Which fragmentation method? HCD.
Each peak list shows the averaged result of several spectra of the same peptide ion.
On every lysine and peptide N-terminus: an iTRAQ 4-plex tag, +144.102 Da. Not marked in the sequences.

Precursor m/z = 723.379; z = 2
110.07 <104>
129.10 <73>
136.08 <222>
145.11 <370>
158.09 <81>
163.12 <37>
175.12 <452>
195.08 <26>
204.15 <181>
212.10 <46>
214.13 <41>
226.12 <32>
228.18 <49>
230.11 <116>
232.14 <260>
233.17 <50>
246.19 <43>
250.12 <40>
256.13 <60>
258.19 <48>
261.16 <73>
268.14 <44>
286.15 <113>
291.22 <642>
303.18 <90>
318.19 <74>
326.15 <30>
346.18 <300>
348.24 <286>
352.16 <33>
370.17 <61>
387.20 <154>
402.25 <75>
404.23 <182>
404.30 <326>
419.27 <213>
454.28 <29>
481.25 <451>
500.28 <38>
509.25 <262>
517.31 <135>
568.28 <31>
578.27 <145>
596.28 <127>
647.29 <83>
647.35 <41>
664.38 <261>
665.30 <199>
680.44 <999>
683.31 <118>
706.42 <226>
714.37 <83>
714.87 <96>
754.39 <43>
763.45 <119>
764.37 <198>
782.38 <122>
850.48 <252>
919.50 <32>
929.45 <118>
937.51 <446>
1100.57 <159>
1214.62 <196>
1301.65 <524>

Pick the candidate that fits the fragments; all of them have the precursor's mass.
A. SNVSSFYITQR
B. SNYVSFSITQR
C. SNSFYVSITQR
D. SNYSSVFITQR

SNYSSVFITQR, candidate D. Match counts for b and y ions: 9 for A, 11 for B, 9 for C and 17 for D.

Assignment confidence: 0.99
Annotation: 136.08 -> imm. Y | 145.11 -> cleaved tag | 158.09 -> y1-NH3 | 175.12 -> y1 | 204.15 -> a1 | 212.10 -> int. TQ-H2O | 230.11 -> int. TQ | 232.14 -> b1 | 233.17 -> int. FI-CO | 261.16 -> int. FI | 286.15 -> y2-NH3 | 303.18 -> y2 | 318.19 -> a2 | 346.18 -> b2 | 387.20 -> y3-NH3 | 404.23 -> y3 | 481.25 -> a3 | 500.28 -> y4-NH3 | 509.25 -> b3 | 517.31 -> y4 | 568.28 -> a4 | 578.27 -> b4-H2O | 596.28 -> b4 | 647.35 -> y5-NH3 | 664.38 -> y5 | 665.30 -> b5-H2O | 683.31 -> b5 | 714.37 -> precursor-H2O^2+ | 714.87 -> precursor-NH3^2+ | 754.39 -> a6 | 763.45 -> y6 | 764.37 -> b6-H2O | 782.38 -> b6 | 850.48 -> y7 | 919.50 -> y8-H2O | 929.45 -> b7 | 937.51 -> y8 | 1100.57 -> y9 | 1214.62 -> y10